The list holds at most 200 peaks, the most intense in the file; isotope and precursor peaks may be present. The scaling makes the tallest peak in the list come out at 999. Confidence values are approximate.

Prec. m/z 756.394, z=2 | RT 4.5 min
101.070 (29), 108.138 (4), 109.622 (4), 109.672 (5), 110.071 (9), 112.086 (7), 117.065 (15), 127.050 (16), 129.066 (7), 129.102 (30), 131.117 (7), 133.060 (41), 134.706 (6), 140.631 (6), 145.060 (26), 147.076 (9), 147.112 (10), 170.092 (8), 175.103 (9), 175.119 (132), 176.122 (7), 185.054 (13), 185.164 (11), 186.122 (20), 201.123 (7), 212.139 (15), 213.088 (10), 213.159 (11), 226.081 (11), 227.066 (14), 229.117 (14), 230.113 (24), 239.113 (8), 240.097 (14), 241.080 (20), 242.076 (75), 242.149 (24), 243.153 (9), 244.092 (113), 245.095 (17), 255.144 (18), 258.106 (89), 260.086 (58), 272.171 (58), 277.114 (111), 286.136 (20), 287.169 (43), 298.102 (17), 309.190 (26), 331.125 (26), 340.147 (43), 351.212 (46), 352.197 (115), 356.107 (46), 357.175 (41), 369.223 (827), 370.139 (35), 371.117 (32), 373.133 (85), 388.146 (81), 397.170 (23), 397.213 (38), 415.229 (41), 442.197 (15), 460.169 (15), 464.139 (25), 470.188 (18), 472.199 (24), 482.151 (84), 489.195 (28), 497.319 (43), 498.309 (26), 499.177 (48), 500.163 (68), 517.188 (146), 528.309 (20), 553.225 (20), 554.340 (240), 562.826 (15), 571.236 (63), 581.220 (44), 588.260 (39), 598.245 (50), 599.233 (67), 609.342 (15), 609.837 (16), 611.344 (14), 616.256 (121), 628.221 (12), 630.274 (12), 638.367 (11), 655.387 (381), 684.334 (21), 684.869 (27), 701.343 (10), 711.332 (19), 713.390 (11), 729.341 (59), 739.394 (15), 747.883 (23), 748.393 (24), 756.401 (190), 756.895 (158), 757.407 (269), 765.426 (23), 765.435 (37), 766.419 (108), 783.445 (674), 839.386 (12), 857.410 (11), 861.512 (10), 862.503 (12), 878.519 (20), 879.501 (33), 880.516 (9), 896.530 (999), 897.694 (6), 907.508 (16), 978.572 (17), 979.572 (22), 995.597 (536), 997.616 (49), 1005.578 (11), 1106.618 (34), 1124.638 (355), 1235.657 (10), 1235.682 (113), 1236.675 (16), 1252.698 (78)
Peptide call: GSDQEVIQTGKPPR (high)
Modified residues: none | Formula: C63H106N20O23 | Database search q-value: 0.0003 | Measured neutral mass: 1510.773 Da | Order not fixed by the main ion series: G1-S2
Identified fragments: 175.119 (y1); 272.171 (y2); 369.223 (y3); 497.319 (y4); 554.340 (y5); 655.387 (y6); 783.445 (y7); 896.530 (y8); 995.597 (y9); 1124.638 (y10); 562.826 (y10++); 1252.698 (y11); 145.060 (b2); 260.086 (b3); 388.146 (b4); 517.188 (b5); 616.256 (b6); 729.341 (b7); 255.144 (y2-NH3); 351.212 (y3-H2O); 352.197 (y3-NH3); 765.435 (y7-H2O); 766.419 (y7-NH3); 878.519 (y8-H2O); 879.501 (y8-NH3); 978.572 (y9-NH3); 1235.682 (y11-NH3); 127.050 (b2-H2O); 242.076 (b3-H2O); 370.139 (b4-H2O); 371.117 (b4-NH3); 499.177 (b5-H2O); 500.163 (b5-NH3); 598.245 (b6-H2O); 599.233 (b6-NH3); 711.332 (b7-H2O); 839.386 (b8-H2O); 117.065 (a2); 489.195 (a5); 588.260 (a6); 701.343 (a7); 747.883 (p-NH3++); 185.164 (internal-VI-CO); 186.122 (internal-GK); 201.123 (internal-EV-CO); 213.159 (internal-VI); 229.117 (internal-EV); 230.113 (internal-QT); 240.097 (internal-QE-H2O); 242.149 (internal-IQ); 244.092 (internal-DQ); 258.106 (internal-QE); 287.169 (internal-TGK); 331.125 (internal-SDQ); 357.175 (internal-QEV); 373.133 (internal-DQE); 415.229 (internal-QTGK); 460.169 (internal-SDQE); 472.199 (internal-DQEV); 101.070 (Q immonium); 112.086 (R-NH3 immonium); 176.122 (y1 isotope); 243.153 (internal-IQ isotope); 245.095 (internal-DQ isotope); 1236.675 (y11-NH3 isotope)

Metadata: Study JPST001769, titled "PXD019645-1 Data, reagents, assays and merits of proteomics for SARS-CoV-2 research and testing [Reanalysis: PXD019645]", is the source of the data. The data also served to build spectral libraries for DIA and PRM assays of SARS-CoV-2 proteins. The protease here was trypsin. MS used: Orbitrap Fusion Lumos.